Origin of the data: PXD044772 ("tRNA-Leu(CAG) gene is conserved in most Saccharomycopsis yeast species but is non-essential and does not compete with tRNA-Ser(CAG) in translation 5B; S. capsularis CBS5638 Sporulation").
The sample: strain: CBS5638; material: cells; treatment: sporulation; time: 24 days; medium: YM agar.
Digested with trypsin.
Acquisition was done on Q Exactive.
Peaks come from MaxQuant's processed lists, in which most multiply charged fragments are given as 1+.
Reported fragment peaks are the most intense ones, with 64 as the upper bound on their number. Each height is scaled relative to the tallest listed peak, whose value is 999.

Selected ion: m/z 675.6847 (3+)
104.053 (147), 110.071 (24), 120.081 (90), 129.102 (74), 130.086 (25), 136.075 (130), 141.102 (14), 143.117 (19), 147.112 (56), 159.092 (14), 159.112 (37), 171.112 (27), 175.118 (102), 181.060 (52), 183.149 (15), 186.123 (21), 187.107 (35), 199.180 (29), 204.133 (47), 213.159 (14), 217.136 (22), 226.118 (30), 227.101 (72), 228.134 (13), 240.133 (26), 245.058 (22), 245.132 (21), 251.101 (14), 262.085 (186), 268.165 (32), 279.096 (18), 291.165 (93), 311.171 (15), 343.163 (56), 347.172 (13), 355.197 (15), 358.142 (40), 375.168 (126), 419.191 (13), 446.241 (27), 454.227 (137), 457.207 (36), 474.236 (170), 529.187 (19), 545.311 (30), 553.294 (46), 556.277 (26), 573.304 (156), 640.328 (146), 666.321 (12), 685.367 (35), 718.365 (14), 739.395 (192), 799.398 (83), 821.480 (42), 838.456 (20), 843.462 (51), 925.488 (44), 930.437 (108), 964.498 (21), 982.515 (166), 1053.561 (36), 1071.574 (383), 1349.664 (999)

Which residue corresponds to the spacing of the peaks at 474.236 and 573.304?
The gap amounts to 99.068; the matching residue is valine (V) at residue mass 99.068.

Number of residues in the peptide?
Number of residues: 19.

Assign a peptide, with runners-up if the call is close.
  NM[+15.9949]VIVPEM[+15.9949]IGSVIGVYSGK - probable
  NM[+15.9949]IVVPEM[+15.9949]IGSVIGVYSGK - outside chance

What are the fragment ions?
104.053	Imm-M
129.102	y_1-H2O
130.086	y_1-NH3
136.075	Imm-Y
147.112	y_1
186.123	y_2-H2O
187.107	y_2-NH3
204.133	y_2
245.058	b_2-NH3
262.085	b_2
291.165	y_3
446.241	a_4
454.227	y_4
457.207	b_4-NH3
474.236	b_4
545.311	a_5
553.294	y_5
556.277	b_5-NH3
573.304	b_5
799.398	b_7

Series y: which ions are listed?
y1, y2, y3, y4 and y5.